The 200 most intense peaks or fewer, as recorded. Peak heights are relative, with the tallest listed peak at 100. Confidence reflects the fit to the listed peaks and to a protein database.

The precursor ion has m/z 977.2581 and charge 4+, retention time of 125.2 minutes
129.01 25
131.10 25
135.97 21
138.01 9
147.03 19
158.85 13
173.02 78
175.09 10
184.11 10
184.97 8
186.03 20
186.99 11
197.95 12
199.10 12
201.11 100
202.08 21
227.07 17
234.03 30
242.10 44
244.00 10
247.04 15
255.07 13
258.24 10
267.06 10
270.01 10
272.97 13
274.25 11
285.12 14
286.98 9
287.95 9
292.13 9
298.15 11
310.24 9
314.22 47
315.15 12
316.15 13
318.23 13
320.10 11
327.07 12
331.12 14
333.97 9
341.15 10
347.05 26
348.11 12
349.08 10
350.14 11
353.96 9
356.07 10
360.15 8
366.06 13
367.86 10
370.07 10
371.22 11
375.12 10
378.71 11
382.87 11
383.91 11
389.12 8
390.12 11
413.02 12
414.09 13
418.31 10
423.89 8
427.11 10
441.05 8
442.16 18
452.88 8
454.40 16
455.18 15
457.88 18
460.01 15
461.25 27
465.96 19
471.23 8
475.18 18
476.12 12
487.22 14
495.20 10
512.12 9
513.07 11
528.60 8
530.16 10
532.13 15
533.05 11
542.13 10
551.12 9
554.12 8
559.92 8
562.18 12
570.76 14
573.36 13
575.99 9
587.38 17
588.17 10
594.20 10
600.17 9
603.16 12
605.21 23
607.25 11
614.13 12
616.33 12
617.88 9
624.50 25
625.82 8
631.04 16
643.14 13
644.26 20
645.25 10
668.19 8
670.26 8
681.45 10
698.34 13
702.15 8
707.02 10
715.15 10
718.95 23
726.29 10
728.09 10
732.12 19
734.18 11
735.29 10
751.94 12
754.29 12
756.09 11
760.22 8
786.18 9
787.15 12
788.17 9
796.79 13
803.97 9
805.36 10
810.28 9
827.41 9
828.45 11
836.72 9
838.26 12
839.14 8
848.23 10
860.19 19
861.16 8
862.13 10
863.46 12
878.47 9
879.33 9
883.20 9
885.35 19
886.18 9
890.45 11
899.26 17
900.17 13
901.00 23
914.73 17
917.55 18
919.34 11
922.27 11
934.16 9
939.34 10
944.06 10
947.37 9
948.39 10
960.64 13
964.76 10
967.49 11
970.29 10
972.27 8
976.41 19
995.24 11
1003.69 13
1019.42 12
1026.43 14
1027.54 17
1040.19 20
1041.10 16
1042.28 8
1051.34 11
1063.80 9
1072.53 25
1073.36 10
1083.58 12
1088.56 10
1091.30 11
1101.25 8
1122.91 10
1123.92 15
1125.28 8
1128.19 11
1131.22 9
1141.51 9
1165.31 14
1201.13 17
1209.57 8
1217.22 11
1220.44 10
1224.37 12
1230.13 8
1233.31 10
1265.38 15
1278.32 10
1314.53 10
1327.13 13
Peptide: SLLQYGGSANAESVQGVTPLHLAAQEGHAEM[Oxidation]VALLLSK, high
Molecular formula: C170H277N47O56S
Monoisotopic mass: 3904.9993 Da
Bonds covered: 10 of 37
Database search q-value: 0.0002
Source protein: Ankyrin-1 (ANK1, P16157)
Protein's organism: Homo sapiens
Precursor neutral mass: 3905.003 Da
Fragment matches: 135.97 -> immonium Y, 147.03 -> y1, 173.02 -> a2, 201.11 -> b2, 234.03 -> y2, 314.22 -> b3, 347.05 -> y3, 573.36 -> y5, 605.21 -> b5, 644.26 -> y6 or b6-H2O, 890.45 -> y8, 1019.42 -> y9, 1072.53 -> y20^2+ or y10-H2O, 1201.13 -> y23^2+

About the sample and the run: Material from Homo sapiens was analysed. The peptides come from proteins digested with trypsin. Instrument for these spectra: Orbitrap Fusion Lumos. Fragment tolerance: 0.5 m/z.